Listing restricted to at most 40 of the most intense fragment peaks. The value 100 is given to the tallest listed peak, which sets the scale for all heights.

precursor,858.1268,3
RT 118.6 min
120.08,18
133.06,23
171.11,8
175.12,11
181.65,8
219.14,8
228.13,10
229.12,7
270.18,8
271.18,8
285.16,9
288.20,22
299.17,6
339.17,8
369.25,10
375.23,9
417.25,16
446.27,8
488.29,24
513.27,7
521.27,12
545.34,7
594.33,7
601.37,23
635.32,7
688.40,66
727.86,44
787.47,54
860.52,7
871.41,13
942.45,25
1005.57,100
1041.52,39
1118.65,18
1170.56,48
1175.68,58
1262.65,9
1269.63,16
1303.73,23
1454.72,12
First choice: IGVVDQGSDAVEVQGLFAVSLAELR
Estimated confidence: 0.99
Elemental formula: C113H186N30O38; Precursor error: +1.6 ppm; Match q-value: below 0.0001; Protein match: Phosphoribosylformylglycinamidine synthase subunit PurL (purL, P9WHL7); Protein positions: 730-754; Precursor neutral mass: 2571.359 Da; Order not shown by the fragments: I1-G2, D5-D9, F17-A18
Peak labels:
| m/z | ion |
|---|---|
| 1005.57 | y9 |
| 688.40 | y6 |
| 1175.68 | y11 |
| 787.47 | y7 |
| 1170.56 | b12 |
| 1041.52 | b11 |
| 942.45 | b10 |
| 488.29 | y4 |
| 601.37 | y5 |
| 1303.73 | y12 |
| 288.20 | y2 |
| 1118.65 | y10 |
| 120.08 | imm(F) |
| 1269.63 | b13 |
| 417.25 | y3 |
| 871.41 | b9 |
| 1454.72 | b15 |
| 175.12 | y1 |
| 369.25 | b4 |
| 228.13 | int VQ |
| 285.16 | int VQG |
| 270.18 | b3 |
| 171.11 | b2 |
| 271.18 | y2-NH3 |
| 594.33 | b6-H2O |
| 229.12 | int VE |
| 299.17 | int QGL |

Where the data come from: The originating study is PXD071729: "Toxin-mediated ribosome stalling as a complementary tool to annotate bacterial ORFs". The sample derives from Mycobacterium tuberculosis H37Rv. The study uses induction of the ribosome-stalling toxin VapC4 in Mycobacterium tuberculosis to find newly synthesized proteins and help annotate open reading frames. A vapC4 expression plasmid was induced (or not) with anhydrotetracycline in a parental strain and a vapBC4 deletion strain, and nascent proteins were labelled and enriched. The proteins had been digested by trypsin. Spectra were acquired on Orbitrap Eclipse.